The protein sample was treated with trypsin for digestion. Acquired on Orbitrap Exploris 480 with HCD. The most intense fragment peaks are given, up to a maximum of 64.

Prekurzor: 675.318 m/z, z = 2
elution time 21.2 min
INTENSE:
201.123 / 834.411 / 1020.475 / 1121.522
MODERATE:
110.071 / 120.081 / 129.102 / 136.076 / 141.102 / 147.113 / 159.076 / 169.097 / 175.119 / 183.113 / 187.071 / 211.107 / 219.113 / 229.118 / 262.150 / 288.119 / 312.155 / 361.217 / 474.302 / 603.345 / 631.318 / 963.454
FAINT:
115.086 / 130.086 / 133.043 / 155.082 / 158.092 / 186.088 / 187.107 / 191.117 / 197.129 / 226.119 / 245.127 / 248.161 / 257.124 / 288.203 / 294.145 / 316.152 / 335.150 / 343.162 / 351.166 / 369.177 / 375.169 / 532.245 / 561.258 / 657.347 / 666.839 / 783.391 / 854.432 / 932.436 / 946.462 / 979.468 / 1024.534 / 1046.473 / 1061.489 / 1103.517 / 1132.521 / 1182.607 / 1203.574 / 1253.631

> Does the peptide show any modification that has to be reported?
Yes. What should be reported: carbamidomethylation on C6.

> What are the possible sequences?
EVTGEC[+57.0215]AELVSR (secure, 99%)

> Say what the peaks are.
175.119 is y1, 262.150 is y2, 361.217 is y3, 474.302 is y4, 603.345 is y5, 834.411 is y7, 963.454 is y8, 1020.475 is y9, 1121.522 is y10, 229.118 is b2, 158.092 is y1-17, 245.127 is y2-17, 1103.517 is y10-18, 1203.574 is y11-17, 211.107 is b2-18, 312.155 is b3-18, 369.177 is b4-18, 201.123 is a2, 159.076 is internal TG, 169.097 is internal VS-18, 187.071 is internal GE, 187.107 is internal VS, 288.119 is internal TGE, 133.043 is imm C(cam)

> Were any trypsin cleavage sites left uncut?
No missed sites.

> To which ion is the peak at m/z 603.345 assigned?
The annotation at m/z 603.345 is y5, which stands for the last 5 residues (ELVSR), charge 1+.

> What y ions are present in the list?
y1, y2, y3, y4, y5, y7, y8, y9 and y10.

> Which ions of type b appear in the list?
b2.